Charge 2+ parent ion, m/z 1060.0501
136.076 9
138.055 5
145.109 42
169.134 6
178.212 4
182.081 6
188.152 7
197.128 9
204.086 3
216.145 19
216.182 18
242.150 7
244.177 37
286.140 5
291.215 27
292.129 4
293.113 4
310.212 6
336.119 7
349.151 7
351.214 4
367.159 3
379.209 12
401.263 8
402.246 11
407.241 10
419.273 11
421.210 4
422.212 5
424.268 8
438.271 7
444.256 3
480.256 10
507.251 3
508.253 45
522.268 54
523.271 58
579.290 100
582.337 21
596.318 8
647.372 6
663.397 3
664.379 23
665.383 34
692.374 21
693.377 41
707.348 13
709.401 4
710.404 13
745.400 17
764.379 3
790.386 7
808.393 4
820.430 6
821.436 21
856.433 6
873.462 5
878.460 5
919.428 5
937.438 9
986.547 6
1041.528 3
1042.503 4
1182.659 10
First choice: [+144.1021]-AYEAQTEPVLQYYQK[+144.1021]
Confidence: confident, 99%
Theoretical neutral mass: 2118.0877 Da
Cleavages seen: 13 of 14
Protein: GTP:AMP phosphotransferase AK3, mitochondrial (Ak3, Q9WTP7)
Fragment annotation: 291.215 y1, 419.273 y2, 582.337 y3, 745.400 y4, 873.462 y5, 986.547 y6, 1182.659 y8, 216.145 b1, 379.209 b2, 508.253 b3, 579.290 b4, 707.348 b5, 808.393 b6, 937.438 b7, 401.263 y2-H2O, 402.246 y2-NH3, 856.433 y5-NH3, 790.386 b6-H2O, 919.428 b7-H2O, 188.152 a1, 351.214 a2, 480.256 a3, 169.134 int(PV-CO), 197.128 int(PV), 242.150 int(LQ), 292.129 int(QY), 293.113 int(YE), 310.212 int(PVL), 438.271 int(PVLQ), 136.076 imm. Y, 145.109 cleaved tag

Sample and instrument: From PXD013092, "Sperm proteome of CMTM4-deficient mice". Organism of origin: Mus musculus. The sample: material: sperm; itraq mix: Cmtm4 knockout and wild type. Proteins were cut into peptides with trypsin. Mass spectrometer used: Q Exactive.